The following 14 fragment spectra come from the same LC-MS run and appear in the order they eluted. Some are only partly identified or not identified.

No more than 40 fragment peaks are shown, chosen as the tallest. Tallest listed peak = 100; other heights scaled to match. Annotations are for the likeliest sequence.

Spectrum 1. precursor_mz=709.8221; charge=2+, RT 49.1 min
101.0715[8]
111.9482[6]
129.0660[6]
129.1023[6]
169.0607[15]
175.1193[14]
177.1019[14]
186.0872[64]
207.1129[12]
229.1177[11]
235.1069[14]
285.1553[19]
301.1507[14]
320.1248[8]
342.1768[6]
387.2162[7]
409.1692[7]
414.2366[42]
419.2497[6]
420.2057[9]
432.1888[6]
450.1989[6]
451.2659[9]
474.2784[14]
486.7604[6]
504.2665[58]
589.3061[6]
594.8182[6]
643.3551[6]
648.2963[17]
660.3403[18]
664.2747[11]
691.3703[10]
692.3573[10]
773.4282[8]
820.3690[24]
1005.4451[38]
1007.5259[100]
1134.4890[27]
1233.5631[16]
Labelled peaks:
y4	420.2057
y6 +ED	664.2747
y8 +GV	820.3690
y10 +GQ	1005.4451
y11 +E	1134.4890
y12 +V	1233.5631
b2 +GQ	186.0872
b3 +V	285.1553
y1-H2O	129.1023
b2-NH3	169.0607
internal GQGV	342.1768
Imm-Q	101.0715
Sequence: GQVEGQGVEDGTS[Formyl]K
Conf.: long shot
Other contenders: GQVEGQGVEDGT[Formyl]SK, long shot
The fragments leave the site open.

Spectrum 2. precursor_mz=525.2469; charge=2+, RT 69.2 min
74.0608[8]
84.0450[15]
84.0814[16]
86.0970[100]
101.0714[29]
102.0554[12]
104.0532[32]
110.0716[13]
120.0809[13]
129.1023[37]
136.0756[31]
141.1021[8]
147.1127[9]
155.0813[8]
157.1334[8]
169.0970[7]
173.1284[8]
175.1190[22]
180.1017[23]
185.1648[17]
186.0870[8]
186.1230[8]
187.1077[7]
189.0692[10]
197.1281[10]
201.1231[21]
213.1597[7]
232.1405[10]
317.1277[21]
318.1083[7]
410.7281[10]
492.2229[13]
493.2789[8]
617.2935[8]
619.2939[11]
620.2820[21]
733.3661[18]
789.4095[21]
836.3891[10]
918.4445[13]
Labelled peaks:
y1 +R	175.1190
y2 +G	232.1405
y4 +MQ[Deamidated]	492.2229
y5 +Q	620.2820
y6 +I	733.3661
y8 +GQ	918.4445
b2 +MG	189.0692
b3 +Q	317.1277
Imm-Q-NH3	84.0450
Imm-L/I	86.0970
Imm-Q	101.0714
Imm-M	104.0532
Sequence: MGQIQMQ[Deamidated]GR
Conf.: very likely
Other contenders: -

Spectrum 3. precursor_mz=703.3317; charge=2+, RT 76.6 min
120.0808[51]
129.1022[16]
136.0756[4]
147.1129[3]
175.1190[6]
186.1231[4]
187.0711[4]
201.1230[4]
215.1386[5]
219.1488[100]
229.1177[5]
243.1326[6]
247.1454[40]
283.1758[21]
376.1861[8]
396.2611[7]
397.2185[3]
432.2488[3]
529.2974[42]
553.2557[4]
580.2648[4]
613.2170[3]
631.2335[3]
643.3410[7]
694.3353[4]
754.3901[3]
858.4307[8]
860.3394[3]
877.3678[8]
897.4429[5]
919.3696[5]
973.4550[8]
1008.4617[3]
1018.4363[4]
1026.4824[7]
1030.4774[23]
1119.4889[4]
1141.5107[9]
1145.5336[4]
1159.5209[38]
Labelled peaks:
y4	432.2488
y5 +P	529.2974
y6 +N	643.3410
y8 +SQ	858.4307
y9 +N[Deamidated]	973.4550
y10 +G	1030.4774
b2 +FV	247.1454
b3 +E	376.1861
b8	877.3678
y2-H2O	229.1177
b8-NH3	860.3394
a2	219.1488
internal GK	186.1231
internal EG	187.0711
internal PGK	283.1758
internal PGKI	396.2611
internal NPGK	397.2185
Imm-F	120.0808
Sequence: FVEGN[Deamidated]SQNPGKID
Conf.: near certain
Other contenders: -

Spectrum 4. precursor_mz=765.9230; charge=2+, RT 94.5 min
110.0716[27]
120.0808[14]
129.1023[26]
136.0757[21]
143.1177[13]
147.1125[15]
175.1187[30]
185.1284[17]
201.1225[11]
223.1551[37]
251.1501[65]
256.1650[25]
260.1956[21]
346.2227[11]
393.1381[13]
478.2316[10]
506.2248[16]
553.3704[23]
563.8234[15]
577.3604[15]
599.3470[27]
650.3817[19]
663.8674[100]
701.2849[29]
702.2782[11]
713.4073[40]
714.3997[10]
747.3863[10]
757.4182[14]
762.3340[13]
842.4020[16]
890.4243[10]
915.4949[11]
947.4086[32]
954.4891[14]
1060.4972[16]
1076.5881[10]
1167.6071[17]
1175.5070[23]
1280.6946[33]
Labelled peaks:
y9	954.4891
y11 +GR	1167.6071
y12 +L	1280.6946
b2 +HL	251.1501
b5 +LGR	577.3604
b10 2+	563.8234
b11 2+ +A	599.3470
b12 2+ +E	663.8674
b13 2+ +V	713.4073
b3-H2O	346.2227
a2	223.1551
Imm-H	110.0716
Sequence: HLLGRPPINQAEVS
Conf.: near certain
Other contenders: -

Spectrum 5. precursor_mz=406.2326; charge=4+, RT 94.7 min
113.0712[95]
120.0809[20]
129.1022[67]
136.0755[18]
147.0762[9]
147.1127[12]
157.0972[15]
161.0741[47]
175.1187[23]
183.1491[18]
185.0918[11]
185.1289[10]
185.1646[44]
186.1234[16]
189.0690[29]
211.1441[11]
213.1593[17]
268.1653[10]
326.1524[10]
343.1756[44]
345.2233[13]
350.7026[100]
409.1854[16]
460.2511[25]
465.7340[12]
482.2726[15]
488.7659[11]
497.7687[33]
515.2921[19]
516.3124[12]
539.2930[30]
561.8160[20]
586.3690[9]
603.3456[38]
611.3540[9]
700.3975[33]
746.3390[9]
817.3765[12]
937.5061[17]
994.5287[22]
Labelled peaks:
y1 +K	147.1127
y4 +PH[Carbamidomethyl]T	539.2930
y9	994.5287
y9 2+	497.7687
y10 2+ +K	561.8160
y11 2+ +V	611.3540
b2 +GM	189.0690
y1-H2O	129.1022
y9-H2O 2+	488.7659
a2	161.0741
Sequence: GMVLVKPGSITPH[Carbamidomethyl]TK
Conf.: long shot
Other contenders: -

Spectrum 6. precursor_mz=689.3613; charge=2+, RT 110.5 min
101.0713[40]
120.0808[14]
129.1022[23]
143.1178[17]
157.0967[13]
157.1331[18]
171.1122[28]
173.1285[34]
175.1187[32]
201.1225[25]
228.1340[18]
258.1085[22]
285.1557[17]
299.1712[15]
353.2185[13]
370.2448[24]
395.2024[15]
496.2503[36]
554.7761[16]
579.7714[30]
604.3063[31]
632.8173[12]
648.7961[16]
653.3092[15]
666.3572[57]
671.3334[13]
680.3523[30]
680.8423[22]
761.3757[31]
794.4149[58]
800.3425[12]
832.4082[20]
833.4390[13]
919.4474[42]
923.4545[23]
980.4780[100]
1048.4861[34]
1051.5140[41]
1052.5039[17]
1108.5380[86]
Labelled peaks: no assignments
Sequence: unassigned

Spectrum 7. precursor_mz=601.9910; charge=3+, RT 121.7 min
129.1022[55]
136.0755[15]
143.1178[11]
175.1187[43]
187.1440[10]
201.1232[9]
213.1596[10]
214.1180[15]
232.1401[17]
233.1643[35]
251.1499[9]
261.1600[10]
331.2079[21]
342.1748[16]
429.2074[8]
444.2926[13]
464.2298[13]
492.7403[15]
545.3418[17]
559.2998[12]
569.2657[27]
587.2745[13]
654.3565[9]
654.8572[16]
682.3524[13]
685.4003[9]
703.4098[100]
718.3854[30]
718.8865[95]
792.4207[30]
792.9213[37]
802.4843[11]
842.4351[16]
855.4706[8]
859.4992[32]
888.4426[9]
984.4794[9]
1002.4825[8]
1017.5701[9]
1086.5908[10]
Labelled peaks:
y1 +R	175.1187
y2 +G	232.1401
y3 +V	331.2079
y4 +L	444.2926
y5 +T	545.3418
y7 +TG	703.4098
y8 +V	802.4843
y9 +G	859.4992
y11 +GT	1017.5701
b2 +[Carbamidomethyl]-VG	214.1180
b3 +Q	342.1748
b4 +S	429.2074
b6 +GT	587.2745
b11	1002.4825
y7-H2O	685.4003
y12-H2O	1086.5908
b6-H2O	569.2657
b7-H2O	682.3524
b11-H2O	984.4794
a1	129.1022
internal LS	201.1232
internal LV	213.1596
Sequence: [Carbamidomethyl]-VGQSGTLSGTGVTGTLVGR
Conf.: likely
Other contenders: -

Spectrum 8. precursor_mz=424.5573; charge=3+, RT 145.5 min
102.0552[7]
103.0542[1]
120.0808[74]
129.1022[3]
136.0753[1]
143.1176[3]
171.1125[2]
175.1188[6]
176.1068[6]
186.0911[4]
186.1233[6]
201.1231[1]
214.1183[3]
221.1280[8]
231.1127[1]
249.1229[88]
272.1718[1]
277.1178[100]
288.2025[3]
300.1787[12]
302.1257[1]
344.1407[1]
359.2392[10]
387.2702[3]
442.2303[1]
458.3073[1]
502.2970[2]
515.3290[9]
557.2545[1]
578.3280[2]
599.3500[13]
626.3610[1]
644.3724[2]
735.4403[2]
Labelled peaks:
y1 +R	175.1188
y2 +L	288.2025
y3 +A	359.2392
y4 +V	458.3073
y5 +G	515.3290
y6 +E	644.3724
b2 +NV	214.1183
b4 +LD	442.2303
b5 +D	557.2545
y6-H2O	626.3610
a2	186.1233
Imm-E	102.0552
Sequence: NVLDDAEGVALR
Conf.: very likely
Other contenders: -

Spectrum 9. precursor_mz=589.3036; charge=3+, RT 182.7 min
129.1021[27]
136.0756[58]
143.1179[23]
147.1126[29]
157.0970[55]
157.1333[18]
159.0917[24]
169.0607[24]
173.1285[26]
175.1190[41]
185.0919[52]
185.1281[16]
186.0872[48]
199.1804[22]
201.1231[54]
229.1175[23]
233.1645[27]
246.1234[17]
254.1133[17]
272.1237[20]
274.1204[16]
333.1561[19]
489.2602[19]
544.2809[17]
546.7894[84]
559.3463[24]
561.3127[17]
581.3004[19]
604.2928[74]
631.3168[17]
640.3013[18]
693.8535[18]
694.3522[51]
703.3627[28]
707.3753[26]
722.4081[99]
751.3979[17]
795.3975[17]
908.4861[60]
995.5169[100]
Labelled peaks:
y1 +K	147.1126
y6	604.2928
y7 +V	703.3627
b6	707.3753
y1-H2O	129.1021
Imm-Y	136.0756
Sequence: VPYSLFLDQVN[Deamidated]DGAVK
Conf.: very likely
Other contenders: -

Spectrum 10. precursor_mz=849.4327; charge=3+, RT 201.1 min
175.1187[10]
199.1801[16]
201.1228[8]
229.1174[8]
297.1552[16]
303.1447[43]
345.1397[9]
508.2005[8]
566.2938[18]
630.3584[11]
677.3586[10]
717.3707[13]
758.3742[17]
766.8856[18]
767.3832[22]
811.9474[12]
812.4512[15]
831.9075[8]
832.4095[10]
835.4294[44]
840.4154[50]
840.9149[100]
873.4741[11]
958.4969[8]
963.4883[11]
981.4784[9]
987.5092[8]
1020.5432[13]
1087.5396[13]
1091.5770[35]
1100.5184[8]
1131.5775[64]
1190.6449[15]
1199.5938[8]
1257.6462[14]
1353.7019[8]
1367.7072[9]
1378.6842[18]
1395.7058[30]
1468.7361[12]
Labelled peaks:
y1 +R	175.1187
y7	835.4294
y8 +Q	963.4883
y10 +PA	1131.5775
y10 2+	566.2938
y15 2+	811.9474
y19-NH3 2+	1020.5432
internal PAQ	297.1552
y15 2+ M+1	812.4512
Sequence: GSTEN[Deamidated]IFSSPPALLPAQPSLEAYR
Conf.: long shot
Other contenders: GSTENIFSSPPALLPAQPSLEAYR with an M+1 precursor, long shot
Deamidation and a 13C precursor both add about 1 Da.

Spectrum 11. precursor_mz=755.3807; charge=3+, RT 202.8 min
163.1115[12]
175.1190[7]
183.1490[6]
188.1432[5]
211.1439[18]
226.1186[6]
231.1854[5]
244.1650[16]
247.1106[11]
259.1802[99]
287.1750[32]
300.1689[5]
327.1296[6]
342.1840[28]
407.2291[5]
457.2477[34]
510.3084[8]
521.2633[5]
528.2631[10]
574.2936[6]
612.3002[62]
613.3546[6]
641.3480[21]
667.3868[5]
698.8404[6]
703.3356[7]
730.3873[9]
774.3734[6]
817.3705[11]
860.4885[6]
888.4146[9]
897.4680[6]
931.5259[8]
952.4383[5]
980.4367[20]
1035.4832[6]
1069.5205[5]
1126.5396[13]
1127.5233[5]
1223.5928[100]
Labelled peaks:
y1 +R	175.1190
y6	574.2936
y7 +E	703.3356
y8 +A	774.3734
y9 +N	888.4146
y10 +F	1035.4832
Sequence: YDVNGIPQLNLFNAEGDAVGR with an M+2 precursor
Conf.: very likely
Other contenders: -

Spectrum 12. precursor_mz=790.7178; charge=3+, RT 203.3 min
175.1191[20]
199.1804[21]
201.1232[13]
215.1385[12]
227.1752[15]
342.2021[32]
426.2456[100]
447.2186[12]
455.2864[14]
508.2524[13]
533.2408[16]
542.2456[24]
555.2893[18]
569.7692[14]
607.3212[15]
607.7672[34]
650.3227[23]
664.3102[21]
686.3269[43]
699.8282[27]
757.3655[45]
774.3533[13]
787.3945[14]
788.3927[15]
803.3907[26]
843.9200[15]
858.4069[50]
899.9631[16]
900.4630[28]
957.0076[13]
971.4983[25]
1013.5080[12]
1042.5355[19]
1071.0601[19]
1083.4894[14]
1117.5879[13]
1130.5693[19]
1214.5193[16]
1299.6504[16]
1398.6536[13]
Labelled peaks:
y1 +R	175.1191
y4 +PPG	426.2456
y5 +E	555.2893
y6 +M	686.3269
y7 +A	757.3655
y8 +T	858.4069
y9 +I	971.4983
y10 +A	1042.5355
b9	1083.4894
b9 2+	542.2456
b10 +M	1214.5193
b10 2+	607.7672
b11 2+ +L	664.3102
b12 +A	1398.6536
b12 2+	699.8282
b9-H2O 2+	533.2408
internal LT	215.1385
Sequence: DM[Oxidation]VQNHLTQMLAITAMEPPGR with an M+1 precursor
Conf.: very likely
Other contenders: DMVQNH[Oxidation]LTQMLAITAMEPPGR with an M+1 precursor, long shot
The fragments leave the site open.

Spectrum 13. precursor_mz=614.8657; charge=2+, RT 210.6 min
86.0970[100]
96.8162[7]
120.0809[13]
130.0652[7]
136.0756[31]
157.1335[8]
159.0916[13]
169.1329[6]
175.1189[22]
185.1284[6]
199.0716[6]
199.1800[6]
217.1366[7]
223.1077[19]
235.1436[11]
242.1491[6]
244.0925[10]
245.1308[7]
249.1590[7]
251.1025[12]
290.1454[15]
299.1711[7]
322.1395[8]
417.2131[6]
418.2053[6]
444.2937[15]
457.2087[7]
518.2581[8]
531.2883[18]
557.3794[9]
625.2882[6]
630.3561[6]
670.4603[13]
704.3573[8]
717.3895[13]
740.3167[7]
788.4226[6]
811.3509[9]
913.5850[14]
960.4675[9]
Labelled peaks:
y1 +R	175.1189
y4 +GVL	444.2937
y5 +L	557.3794
y6 +L	670.4603
y9 +GSV	913.5850
b2-H2O	199.0716
Imm-L/I	86.0970
Sequence: ESVGSVLLGVLR
Conf.: very likely
Other contenders: -

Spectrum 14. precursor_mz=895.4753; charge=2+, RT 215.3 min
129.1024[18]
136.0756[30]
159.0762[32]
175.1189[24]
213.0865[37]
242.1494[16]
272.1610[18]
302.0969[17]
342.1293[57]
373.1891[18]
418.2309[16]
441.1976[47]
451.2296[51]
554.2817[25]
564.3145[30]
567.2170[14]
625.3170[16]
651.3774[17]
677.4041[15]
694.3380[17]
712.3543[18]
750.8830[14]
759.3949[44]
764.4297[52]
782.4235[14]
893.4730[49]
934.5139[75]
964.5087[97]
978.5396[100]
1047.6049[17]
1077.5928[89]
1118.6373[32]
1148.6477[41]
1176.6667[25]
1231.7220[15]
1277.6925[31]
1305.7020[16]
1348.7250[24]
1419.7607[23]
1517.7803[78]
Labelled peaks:
y1 +R	175.1189
y5	651.3774
y7 +PW	934.5139
y8 +I	1047.6049
y9 +A	1118.6373
y10 +I	1231.7220
b3 +DAD	302.0969
a2	159.0762
Imm-Y	136.0756
Sequence: DADAGQIAIPWYLTVR with an M+1 precursor
Conf.: very likely
Other contenders: -

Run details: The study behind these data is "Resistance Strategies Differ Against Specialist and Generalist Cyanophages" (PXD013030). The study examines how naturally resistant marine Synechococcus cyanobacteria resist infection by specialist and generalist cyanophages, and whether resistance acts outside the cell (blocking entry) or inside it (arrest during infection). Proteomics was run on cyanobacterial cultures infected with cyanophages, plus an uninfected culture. Conditions of this sample: organism: Synechococcus; treatment: cyanophage infection. For digestion, trypsin was used. Spectra were recorded on Q Exactive using HCD fragmentation.